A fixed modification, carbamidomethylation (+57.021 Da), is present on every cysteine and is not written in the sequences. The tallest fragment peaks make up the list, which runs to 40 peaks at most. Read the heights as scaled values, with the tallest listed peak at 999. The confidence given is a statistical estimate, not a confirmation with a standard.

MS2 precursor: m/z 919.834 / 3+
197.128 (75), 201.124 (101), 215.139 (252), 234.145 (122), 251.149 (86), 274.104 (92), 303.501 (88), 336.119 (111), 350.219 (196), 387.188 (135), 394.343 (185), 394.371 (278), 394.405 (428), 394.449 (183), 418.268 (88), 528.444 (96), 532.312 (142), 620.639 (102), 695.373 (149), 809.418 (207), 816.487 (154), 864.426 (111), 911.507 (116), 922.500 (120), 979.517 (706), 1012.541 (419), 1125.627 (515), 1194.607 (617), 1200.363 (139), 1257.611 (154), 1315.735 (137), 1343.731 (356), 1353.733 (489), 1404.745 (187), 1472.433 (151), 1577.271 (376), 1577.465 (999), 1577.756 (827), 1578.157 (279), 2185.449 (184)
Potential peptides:
1) ITDGLYLVHIVEPLSQGLNYNLASK | 99%
Molecular formula: C126H201N31O38 | Matched intensity: 46% | Backbone bonds with an ion: 13 of 24 | Observed mass: 2756.480 Da | Residues the ladder does not order: I1-T2, D3-G4, L5-H9, V11-E12, P13-L14, S15-Q16, L22-A23, S24-K25
Fragment ions: y2 at 234.145, y4 at 418.268, y5 at 532.312, y6 at 695.373, y7 at 809.418, y8 at 922.500, y9 at 979.517, y11 at 1194.607, y13 at 1404.745, b2 at 215.139, b4 at 387.188, b9 at 1012.541, b10 at 1125.627, b12 at 1353.733, y4-NH3++ at 201.124, b2-H2O at 197.128, internal-HI at 251.149, internal-TDG at 274.104, internal-LVH at 350.219

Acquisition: Sampled organism(s): Schistosoma mansoni. Recorded for this sample: material: esophageal fragment; time: adult, 45 days after mouse infection. Digest: trypsin.